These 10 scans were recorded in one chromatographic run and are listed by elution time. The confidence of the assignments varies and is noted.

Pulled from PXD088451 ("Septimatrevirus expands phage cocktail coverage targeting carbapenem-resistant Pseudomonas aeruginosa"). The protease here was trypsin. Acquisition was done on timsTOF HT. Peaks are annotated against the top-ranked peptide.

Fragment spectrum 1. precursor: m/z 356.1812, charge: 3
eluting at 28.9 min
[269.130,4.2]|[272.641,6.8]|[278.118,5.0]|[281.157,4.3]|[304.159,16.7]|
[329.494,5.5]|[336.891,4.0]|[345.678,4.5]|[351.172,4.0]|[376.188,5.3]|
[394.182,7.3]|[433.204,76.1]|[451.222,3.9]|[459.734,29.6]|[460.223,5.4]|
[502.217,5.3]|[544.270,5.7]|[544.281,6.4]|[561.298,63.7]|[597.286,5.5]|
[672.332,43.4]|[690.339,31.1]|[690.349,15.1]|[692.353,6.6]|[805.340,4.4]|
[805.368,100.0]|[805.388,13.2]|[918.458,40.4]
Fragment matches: y(6) = 805.37; y(3) = 433.20; y(4) = 561.30; y(5)-18 = 672.33; y(7) = 918.46; y(5) = 690.34; y(7)^2 = 459.73; y(2) = 304.16; y(6)-18^2 = 394.18; y(4)-17^2 = 272.64; y(4)-17 = 544.27; b(3) = 376.19; internal DEKE = 502.22; y(5)^2 = 345.68; y(4)^2 = 281.16; y(6)^3 = 269.13; y(7)-17^2 = 451.22
Best match: FLDEKEER isolated at M+1 (confident, 99%)
Calculated mass: 1064.5138 Da | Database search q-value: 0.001 | Precursor neutral mass: 1065.522 Da (M+1 peak)

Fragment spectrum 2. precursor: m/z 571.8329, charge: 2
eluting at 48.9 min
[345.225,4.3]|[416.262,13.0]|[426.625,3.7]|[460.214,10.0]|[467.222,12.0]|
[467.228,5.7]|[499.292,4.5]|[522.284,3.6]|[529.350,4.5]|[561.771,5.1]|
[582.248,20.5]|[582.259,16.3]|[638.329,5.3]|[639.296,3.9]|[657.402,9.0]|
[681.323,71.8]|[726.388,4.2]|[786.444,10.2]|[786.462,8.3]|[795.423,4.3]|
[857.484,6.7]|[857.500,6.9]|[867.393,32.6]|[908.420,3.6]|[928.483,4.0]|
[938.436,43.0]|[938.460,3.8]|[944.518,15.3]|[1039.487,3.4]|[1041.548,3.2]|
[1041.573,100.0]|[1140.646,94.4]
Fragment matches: y(10) = 1041.57; prec = 1140.65; y(9) = 944.52; y(4) = 416.26; y(7) = 786.44; y(6) = 657.40; y(8) = 857.48; y(5) = 529.35; y(3) = 345.23
Best match: VPSAEQIAAVR isolated at M+2 (fairly confident, 90%)
Calculated mass: 1139.6299 Da | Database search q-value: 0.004 | Precursor neutral mass: 1141.651 Da (M+2 peak)

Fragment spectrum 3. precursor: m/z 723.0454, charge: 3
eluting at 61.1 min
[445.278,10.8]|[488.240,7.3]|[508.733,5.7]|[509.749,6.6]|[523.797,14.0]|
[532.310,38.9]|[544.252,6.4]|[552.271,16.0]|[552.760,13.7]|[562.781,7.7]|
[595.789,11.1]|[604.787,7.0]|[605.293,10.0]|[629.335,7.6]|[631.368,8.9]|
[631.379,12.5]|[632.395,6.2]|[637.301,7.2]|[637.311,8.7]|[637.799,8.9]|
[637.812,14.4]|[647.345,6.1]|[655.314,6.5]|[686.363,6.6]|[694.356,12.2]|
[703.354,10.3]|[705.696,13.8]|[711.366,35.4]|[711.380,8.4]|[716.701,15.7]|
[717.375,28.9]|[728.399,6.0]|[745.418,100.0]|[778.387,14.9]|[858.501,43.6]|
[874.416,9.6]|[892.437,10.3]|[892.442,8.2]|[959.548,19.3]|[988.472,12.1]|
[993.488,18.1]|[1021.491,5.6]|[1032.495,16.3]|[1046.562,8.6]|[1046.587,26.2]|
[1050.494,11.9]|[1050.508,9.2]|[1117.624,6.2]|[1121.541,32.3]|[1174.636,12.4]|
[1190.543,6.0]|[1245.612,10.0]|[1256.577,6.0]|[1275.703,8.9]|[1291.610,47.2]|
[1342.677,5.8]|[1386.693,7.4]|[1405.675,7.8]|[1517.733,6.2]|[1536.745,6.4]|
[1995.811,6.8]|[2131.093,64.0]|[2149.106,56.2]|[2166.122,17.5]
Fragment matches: y(8) = 745.42; b(12)-18 = 1291.61; y(9) = 858.50; y(6) = 532.31; b(10) = 1121.54; prec-17^3 = 717.38; y(11) = 1046.59; y(10) = 959.55; b(8) = 993.49; b(9)-18 = 1032.50; b(10)-18^2 = 552.27; b(6) = 778.39; y(11)^2 = 523.80; b(10)-17^2 = 552.76; y(7) = 631.38; y(13) = 1174.64; b(11)-18^2 = 595.79; y(5) = 445.28; b(13)-17^2 = 703.35; b(7) = 892.44; b(11)^2+i = 605.29; b(7)-18 = 874.42; b(9) = 1050.51; y(14) = 1275.70; b(13)-17 = 1405.68; b(5)-18 = 629.34; b(8)-18^2 = 488.24; b(11)^2 = 604.79; y(15)-18^2 = 686.36; b(12)^2 = 655.31; b(14) = 1536.75; y(12) = 1117.62; b(5) = 647.35; y(8)-17 = 728.40; b(11)-18 = 1190.54
Best match: VK[Carbamidomethyl]FNTMNTGASTINVSGLGAK (leaning, 65%)
Precursor neutral mass: 2166.114 Da

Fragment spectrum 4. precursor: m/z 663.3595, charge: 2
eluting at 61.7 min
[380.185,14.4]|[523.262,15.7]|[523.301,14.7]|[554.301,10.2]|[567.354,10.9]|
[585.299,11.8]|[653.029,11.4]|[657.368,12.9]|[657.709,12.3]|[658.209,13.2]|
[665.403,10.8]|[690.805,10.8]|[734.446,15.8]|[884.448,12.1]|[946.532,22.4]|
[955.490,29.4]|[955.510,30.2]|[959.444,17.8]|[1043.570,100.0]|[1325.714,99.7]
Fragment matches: b(10) = 1043.57; prec = 1325.71; b(9) = 946.53; y(6) = 734.45; y(3) = 380.19; internal PDILK = 567.35
Best match: GPQPPDILKPTY (leaning, 70%)
Precursor neutral mass: 1324.704 Da

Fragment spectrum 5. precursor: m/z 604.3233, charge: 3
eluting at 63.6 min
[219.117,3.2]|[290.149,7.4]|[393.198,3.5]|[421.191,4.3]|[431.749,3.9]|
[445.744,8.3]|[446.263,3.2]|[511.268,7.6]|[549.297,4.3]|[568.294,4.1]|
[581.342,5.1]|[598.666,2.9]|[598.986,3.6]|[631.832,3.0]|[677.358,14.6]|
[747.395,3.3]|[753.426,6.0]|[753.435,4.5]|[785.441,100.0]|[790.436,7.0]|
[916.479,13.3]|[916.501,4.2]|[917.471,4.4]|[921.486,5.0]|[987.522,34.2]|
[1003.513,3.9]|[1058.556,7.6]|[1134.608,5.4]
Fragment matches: y(6) = 677.36; b(8)^2 = 445.74; b(9)^2 = 511.27; y(9) = 1058.56; y(7) = 790.44; b(7) = 753.43; b(10) = 1134.61; b(5) = 581.34; y(8) = 921.49; y(5) = 549.30; b(9)-18 = 1003.51; b(11)^2 = 631.83
Best match: RPLVDTAHMLQSISSR (fairly confident, 90%)
Calculated mass: 1809.9520 Da | Mass error: -2.1 ppm | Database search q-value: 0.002 | Precursor neutral mass: 1809.948 Da | Specificity: one end was not made by the enzyme

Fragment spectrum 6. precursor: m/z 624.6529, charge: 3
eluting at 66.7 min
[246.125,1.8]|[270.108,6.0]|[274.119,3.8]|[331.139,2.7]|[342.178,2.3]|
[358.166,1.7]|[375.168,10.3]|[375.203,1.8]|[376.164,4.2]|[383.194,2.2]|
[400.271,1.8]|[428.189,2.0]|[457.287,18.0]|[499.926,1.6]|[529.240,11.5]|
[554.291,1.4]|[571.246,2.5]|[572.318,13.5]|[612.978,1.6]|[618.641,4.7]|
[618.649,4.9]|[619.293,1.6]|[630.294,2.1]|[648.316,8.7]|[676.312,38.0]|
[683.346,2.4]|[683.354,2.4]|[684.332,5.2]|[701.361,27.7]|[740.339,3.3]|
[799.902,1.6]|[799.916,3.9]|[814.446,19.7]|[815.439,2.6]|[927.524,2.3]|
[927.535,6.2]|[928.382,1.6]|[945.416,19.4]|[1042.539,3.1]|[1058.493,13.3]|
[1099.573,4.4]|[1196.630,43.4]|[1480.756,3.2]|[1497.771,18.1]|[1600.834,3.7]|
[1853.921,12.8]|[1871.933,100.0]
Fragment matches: prec = 1871.93; y(11) = 1196.63; b(6) = 676.31; y(6) = 701.36; y(7) = 814.45; b(9) = 945.42; y(14) = 1497.77; y(4) = 457.29; y(5) = 572.32; b(10) = 1058.49; b(5) = 529.24; b(3) = 375.17; a(6) = 648.32; internal PGD = 270.11; y(6)-17 = 684.33; prec-18^3 = 618.64; y(10) = 1099.57; b(2)-18 = 274.12; y(14)-17 = 1480.76; y(9) = 1042.54; y(6)-18 = 683.35; y(6)-18^2 = 342.18; y(8) = 927.52; internal PGDL = 383.19; y(3) = 400.27; y(14)^3 = 499.93; b(9)-17 = 928.38
Best match: QYT[Dehydrated]PGFPGDLIEDGPKR (tentative, 50%)
Precursor neutral mass: 1870.937 Da

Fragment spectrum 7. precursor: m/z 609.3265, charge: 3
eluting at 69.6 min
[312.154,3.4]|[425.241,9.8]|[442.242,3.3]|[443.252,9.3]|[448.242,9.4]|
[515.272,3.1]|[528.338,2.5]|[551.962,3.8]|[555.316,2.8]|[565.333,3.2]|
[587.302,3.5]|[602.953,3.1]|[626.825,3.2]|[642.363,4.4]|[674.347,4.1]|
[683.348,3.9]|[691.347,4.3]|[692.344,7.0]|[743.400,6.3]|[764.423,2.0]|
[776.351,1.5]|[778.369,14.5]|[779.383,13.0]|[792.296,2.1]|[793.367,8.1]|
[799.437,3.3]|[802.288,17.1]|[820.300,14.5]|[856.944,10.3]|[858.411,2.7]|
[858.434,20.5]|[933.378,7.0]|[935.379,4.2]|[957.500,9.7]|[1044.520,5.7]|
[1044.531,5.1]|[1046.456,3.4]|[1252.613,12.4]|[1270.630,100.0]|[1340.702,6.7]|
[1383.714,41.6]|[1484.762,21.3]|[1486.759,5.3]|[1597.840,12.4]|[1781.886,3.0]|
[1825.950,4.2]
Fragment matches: y(11) = 1270.63; y(12) = 1383.71; y(13) = 1484.76; y(7) = 858.43; y(14) = 1597.84; y(11)-18 = 1252.61; y(15)^2 = 856.94; b(4)-18 = 425.24; y(8) = 957.50; b(4) = 443.25; y(6) = 743.40; y(9) = 1044.53; y(5) = 642.36; prec = 1825.95; y(12)-18^2 = 683.35; y(10)^2 = 587.30; y(14)^2 = 799.44; y(3) = 442.24; y(4) = 555.32; b(7)-18 = 764.42
Best match: LDITLPESVDTSITH[Carbamidomethyl]K (leaning, 65%); LDITLPESVDTSITHK[Carbamidomethyl] (doubtful, 10%)
These differ only in where the modification sits.
Precursor neutral mass: 1824.958 Da

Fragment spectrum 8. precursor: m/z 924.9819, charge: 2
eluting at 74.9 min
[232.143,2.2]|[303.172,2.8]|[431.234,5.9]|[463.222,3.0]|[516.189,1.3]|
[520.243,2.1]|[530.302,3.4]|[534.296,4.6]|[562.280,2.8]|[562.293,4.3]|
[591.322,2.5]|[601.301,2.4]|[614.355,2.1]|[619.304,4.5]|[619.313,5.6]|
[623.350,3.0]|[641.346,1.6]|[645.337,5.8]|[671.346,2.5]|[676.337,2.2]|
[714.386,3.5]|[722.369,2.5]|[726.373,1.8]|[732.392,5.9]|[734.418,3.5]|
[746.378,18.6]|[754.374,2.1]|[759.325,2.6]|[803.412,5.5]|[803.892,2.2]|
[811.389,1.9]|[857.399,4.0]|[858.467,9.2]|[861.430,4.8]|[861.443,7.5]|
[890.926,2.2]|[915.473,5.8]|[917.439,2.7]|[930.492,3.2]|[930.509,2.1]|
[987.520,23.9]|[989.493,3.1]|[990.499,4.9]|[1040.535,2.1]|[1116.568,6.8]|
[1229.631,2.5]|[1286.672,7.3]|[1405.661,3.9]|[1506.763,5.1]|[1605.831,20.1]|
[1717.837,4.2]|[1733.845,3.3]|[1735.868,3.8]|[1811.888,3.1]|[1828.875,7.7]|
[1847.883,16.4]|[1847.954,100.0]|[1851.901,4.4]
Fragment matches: prec = 1847.95; y(10) = 987.52; y(16) = 1605.83; y(7) = 746.38; y(13) = 1286.67; y(11) = 1116.57; y(4) = 431.23; b(7) = 732.39; y(6) = 645.34; prec-18^2 = 915.47; b(6) = 619.31; y(16)^2 = 803.41; y(15) = 1506.76; b(10)+i = 990.50; b(8) = 861.43; b(5) = 562.29; y(17)-17 = 1717.84; b(7)-18 = 714.39; y(5) = 530.30; y(9) = 930.49; b(10) = 989.49; y(3) = 303.17; y(12) = 1229.63; b(6)-18 = 601.30; y(2) = 232.14
Best match: IEVGYGLEGAITDVQAGR isolated at M+1 (confident, 99%)
Calculated mass: 1846.9425 Da | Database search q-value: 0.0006 | Precursor neutral mass: 1847.949 Da (M+1 peak)

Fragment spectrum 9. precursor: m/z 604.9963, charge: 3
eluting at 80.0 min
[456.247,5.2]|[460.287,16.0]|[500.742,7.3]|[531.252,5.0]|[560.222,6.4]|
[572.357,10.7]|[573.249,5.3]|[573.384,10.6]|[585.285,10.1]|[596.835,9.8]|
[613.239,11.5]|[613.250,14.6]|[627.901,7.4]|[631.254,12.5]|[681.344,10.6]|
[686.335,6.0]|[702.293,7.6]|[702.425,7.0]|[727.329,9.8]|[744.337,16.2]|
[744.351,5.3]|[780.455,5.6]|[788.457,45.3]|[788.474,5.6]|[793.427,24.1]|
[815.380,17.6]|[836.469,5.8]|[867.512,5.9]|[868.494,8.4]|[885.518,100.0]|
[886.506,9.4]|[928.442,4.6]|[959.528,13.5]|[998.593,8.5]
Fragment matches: y(8) = 885.52; y(7) = 788.46; b(8) = 815.38; b(7) = 744.34; y(4) = 460.29; b(6)-18 = 613.25; b(6) = 631.25; y(9) = 998.59; y(8)-17 = 868.49; b(5) = 560.22; y(8)-18 = 867.51
Best match: ETEEAALALPSQLVSVR (fairly confident, 90%)
Calculated mass: 1811.9629 Da | Mass error: +2.3 ppm | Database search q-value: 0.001 | Precursor neutral mass: 1811.967 Da | Specificity: one end was not made by the enzyme

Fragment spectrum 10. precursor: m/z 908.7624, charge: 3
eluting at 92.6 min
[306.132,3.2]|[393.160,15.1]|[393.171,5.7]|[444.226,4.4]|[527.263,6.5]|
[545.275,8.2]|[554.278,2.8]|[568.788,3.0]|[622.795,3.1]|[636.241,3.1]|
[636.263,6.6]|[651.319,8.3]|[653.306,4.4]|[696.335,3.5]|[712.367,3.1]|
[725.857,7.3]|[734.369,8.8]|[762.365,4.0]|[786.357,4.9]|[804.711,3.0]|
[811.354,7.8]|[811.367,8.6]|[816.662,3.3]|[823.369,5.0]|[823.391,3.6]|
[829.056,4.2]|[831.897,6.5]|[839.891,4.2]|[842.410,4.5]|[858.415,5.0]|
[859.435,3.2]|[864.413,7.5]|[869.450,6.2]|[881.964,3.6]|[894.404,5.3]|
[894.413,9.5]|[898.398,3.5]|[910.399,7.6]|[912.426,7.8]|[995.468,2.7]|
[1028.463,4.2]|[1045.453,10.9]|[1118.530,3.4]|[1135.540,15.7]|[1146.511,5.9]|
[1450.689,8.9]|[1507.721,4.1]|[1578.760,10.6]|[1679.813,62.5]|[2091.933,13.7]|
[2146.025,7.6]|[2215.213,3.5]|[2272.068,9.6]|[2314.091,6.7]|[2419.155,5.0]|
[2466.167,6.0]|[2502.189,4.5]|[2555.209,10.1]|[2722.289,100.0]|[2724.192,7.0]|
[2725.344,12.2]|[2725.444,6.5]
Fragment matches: b(15) = 1679.81; b(10) = 1135.54; y(4) = 393.16; y(10) = 1045.45; b(14) = 1578.76; b(13) = 1450.69; b(7) = 811.37; internal PAFQT = 545.28; b(20) = 2146.03; b(21)-18 = 2314.09; y(6) = 636.26; y(11) = 1146.51; b(22) = 2419.16; b(23)-18 = 2502.19; internal PAFQ = 444.23; internal PPSQGW = 653.31; b(6) = 696.34; b(10)-17 = 1118.53; y(3) = 306.13
Best match: TYGFLNDPNLPAFQTPPSQGWSTAD (fairly confident, 90%)
Calculated mass: 2723.2504 Da | Mass error: +5.5 ppm | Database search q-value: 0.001 | Precursor neutral mass: 2723.265 Da | Specificity: one end was not made by the enzyme